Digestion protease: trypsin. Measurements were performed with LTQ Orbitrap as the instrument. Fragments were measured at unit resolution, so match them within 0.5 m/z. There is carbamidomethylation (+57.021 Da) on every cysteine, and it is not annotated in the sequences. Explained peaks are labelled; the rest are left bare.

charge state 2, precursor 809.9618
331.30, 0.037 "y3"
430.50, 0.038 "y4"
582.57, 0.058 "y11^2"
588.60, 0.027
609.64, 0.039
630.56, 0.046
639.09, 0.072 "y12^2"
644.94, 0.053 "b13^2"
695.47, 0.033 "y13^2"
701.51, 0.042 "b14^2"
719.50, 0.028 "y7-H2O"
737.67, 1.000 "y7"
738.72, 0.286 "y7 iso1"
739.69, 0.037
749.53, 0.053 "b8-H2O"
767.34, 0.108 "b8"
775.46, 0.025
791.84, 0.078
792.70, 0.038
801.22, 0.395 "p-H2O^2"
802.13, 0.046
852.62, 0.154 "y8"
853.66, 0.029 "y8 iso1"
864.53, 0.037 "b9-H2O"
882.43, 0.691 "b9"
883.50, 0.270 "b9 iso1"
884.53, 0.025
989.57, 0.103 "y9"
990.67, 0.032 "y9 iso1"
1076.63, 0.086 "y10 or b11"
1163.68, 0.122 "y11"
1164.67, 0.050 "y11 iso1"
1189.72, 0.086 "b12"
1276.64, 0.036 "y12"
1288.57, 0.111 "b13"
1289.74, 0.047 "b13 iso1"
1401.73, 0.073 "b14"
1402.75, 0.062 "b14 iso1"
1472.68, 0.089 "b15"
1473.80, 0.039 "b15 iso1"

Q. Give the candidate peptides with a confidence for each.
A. AASILSSHDPPIVLAK (0.99)